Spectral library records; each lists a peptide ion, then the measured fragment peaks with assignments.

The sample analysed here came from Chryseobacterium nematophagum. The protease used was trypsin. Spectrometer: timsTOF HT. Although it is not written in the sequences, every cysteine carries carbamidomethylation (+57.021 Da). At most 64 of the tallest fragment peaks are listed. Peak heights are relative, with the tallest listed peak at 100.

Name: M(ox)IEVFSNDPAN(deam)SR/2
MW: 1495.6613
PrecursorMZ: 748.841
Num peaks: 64
233.130 4 a2
233.135 5
261.124 10 b2
261.130 6
262.150 10 y2
326.168 4
372.162 2 b3-H2O
377.177 12 y3
390.169 52 b3
425.236 5
461.244 12 a4
489.239 41 b4
544.286 19
545.257 7 y10-H2O(2+)
545.269 52 y5
563.246 4
572.307 5 b5-CH4SO
608.316 6 a5
619.281 7
636.307 17 b5
643.270 4 y6-NH3
659.315 3
660.295 21 y6
660.987 3
675.317 3 y12(2+)
699.376 4
704.325 5
718.329 3
723.344 4 b6
723.352 4
739.841 8 p-H2O(2+)
744.336 3
774.339 18 y7
815.361 3
837.385 4 b7
843.358 3 y8-H2O
844.344 5 y8-NH3
861.371 74 y8
922.466 3
952.405 5 b8
957.433 3
984.458 4
990.432 6 y9-H2O
1008.425 4
1008.439 100 y9
1107.507 60 y10
1107.530 4
1120.510 3 b10
1215.682 3
1218.521 5
1236.548 57 y11
1341.613 3
1359.620 6
1379.659 4
1385.647 3
1412.622 4
1414.661 14
1432.677 32
1469.668 4
1478.663 16
1480.625 6
1495.663 91
1496.496 3
1498.698 28
Estimated probability: 0.98

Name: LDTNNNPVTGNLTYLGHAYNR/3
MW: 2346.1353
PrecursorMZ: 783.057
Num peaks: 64
426.196 3 b4-H2O
444.185 3 internal TNNN
452.224 3 y3
512.224 3
523.261 3 y4
541.225 5 b5-NH3
558.255 6 b5
603.308 4
610.239 3
610.251 6
620.227 3
627.272 4
637.247 7
654.268 12
660.324 3 y5
660.334 4
672.297 16 b6
689.850 14 y12(2+)
717.340 13 y6
765.341 3
772.034 9
828.912 3
830.424 12 y7
910.476 3
952.989 3
981.539 14
993.485 4 y8
993.499 4
1046.580 3
1094.536 3 y9
1095.546 6
1123.034 2
1256.671 6
1322.672 4
1369.758 7
1378.692 25 y12
1479.740 27 y13
1567.261 3
1578.804 10 y14
1675.859 100 y15
1735.826 3
1772.870 4 y16-NH3
1789.904 12 y16
1791.892 4
1903.957 8 y17
1962.116 4
2017.982 11 y18
2084.003 4
2099.006 3
2101.011 11 y19-H2O
2118.034 22
2199.057 4
2201.012 3
2216.046 8 y20-H2O
2234.057 5 y20
2244.025 4
2244.041 6
2267.084 5
2295.108 3
2313.100 17
2315.068 3
2329.133 40
2349.148 15
2350.295 21
Estimated probability: 0.99